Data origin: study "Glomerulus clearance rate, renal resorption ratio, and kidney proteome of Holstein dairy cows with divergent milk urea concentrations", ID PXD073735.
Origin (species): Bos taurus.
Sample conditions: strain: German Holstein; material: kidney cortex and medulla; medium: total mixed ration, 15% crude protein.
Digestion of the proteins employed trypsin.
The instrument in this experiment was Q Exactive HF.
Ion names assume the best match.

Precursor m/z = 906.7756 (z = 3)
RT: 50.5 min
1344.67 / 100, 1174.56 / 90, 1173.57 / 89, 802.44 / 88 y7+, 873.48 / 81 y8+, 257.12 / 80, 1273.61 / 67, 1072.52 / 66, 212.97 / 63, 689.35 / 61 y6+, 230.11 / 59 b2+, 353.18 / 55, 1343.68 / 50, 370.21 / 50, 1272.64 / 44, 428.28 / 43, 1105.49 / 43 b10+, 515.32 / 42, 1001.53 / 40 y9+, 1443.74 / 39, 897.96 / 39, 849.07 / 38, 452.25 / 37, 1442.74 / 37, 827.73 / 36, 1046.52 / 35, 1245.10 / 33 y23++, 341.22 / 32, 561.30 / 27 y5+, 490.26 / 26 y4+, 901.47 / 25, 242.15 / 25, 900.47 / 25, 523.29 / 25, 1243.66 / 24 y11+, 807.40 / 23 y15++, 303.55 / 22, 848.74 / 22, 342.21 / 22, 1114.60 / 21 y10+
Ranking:
#1 TQSEATEKTEPEGSELQALQAEVSR (high, 90%)
PTMs: none
Formula: C111H184N32O47
Protein match: Nuclear mitotic apparatus protein 1 (NUMA1, A0ABI0P0E9)
Observed mass: 2717.305 Da